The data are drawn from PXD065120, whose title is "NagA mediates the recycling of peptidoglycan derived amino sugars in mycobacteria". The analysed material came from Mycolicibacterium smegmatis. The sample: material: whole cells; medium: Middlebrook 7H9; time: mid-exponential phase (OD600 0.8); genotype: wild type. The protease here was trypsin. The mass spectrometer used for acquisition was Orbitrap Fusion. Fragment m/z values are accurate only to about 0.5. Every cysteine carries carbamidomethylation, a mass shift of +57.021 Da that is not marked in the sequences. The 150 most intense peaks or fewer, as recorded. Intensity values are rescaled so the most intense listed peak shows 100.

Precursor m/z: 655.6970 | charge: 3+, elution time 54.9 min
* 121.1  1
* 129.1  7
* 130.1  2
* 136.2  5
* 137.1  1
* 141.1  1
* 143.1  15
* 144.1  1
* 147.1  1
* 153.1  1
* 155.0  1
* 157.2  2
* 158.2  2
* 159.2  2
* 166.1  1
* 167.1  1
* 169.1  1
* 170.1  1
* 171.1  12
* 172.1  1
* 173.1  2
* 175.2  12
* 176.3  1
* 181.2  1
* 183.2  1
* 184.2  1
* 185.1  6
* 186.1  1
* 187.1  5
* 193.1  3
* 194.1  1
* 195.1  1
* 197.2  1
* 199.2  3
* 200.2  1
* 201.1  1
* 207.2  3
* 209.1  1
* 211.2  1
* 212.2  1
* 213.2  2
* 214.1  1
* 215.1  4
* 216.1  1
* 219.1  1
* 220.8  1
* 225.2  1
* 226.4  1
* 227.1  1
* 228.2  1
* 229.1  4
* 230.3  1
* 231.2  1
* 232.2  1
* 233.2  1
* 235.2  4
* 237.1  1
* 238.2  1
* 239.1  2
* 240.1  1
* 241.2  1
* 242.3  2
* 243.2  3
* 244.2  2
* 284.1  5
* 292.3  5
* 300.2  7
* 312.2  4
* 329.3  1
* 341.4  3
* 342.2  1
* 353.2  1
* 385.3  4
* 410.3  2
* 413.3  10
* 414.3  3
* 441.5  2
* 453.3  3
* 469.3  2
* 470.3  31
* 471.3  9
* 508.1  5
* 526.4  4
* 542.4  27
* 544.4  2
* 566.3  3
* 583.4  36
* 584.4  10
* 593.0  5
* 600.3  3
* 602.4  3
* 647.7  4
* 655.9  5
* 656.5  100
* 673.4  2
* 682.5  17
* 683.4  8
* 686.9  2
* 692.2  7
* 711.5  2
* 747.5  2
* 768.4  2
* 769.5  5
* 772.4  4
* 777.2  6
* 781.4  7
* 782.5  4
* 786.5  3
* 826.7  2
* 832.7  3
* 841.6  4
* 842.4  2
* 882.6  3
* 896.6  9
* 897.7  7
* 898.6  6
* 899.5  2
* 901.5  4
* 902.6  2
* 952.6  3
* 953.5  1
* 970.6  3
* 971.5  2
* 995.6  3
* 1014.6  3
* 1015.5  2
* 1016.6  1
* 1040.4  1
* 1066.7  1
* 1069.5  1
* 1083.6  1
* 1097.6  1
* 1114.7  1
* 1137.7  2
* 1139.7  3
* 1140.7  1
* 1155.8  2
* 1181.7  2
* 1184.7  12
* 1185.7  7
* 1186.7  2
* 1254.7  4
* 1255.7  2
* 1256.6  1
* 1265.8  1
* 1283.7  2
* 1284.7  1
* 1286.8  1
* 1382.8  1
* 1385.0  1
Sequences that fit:
- AVIEGLKDGSVDVVIGTHR, near certain
Modifications: none; Formula: C85H145N25O28; Monoisotopic mass: 1964.0691 Da; Precursor mass error: +0.0 ppm; Share of listed intensity explained: 37%; Cleavages seen: 10 of 18; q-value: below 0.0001; Protein match: Transcription-repair-coupling factor (mfd, A0R3C5); Residues: 736-754; Measured neutral mass: 1964.069 Da
Assigned peaks: y1 175.2; y2 312.2; y6 682.5; y7 781.4; y8 896.6; y9 995.6; y11 1139.7; y12 1254.7; y16^2 841.6; b2 171.1; b3 284.1; b7 711.5; b10 970.6; b11 1069.5; b12 1184.7; b12^2 593.0; b13 1283.7; y16-18^2 832.7; b11-18^2 526.4; a2 143.1; a4 385.3; y3 or b4 413.3; y4 or b5 470.3; y5 or b6 583.4; y6+i 683.4; y7+i 782.5; b10+i 971.5; y11+i 1140.7; b12+i 1185.7; y12+i 1255.7; b13+i 1284.7